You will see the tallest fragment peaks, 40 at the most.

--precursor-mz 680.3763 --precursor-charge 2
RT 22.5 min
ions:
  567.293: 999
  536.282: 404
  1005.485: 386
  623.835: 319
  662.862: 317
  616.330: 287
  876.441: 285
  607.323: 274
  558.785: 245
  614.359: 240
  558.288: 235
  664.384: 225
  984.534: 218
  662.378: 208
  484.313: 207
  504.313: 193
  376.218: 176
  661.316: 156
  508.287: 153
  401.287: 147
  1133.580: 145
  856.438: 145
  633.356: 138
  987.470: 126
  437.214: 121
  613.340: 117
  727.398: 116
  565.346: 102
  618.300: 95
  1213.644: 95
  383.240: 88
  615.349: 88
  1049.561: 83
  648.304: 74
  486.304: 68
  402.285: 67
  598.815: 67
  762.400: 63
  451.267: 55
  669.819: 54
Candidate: ILKENEEKTQK
Confidence: very strong
Runners-up: nothing close
Molecular formula: C58H102N16O21
Calculated monoisotopic mass: 1358.7405 Da
Error: -1.8 ppm
Intensity explained: 64%
Precursor neutral mass: 1358.738 Da
Residues the ladder does not order: T9-Q10
Matched peaks: 376.22 is y3; 504.31 is y4; 633.36 is y5; 762.40 is y6; 876.44 is y7; 1005.49 is y8; 1133.58 is y9; 567.29 is y9^2; 623.84 is y10^2; 484.31 is b4; 727.40 is b6; 856.44 is b7; 984.53 is b8; 1213.64 is b10; 607.32 is b10^2; 486.30 is y4-H2O; 615.35 is y5-H2O; 616.33 is y5-NH3; 987.47 is y8-H2O; 558.29 is y9-H2O^2; 558.79 is y9-NH3^2; 598.82 is b10-NH3^2

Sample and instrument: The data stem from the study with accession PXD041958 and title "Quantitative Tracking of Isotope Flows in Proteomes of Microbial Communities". Sample details: organism: acid mine drainage microbial community; material: biofilm; time: time point 0; setting: laboratory bioreactor, 40 °C, aerobic. The digestion used trypsin. Fragment spectra were generated by CID and measured on LTQ Orbitrap Velos.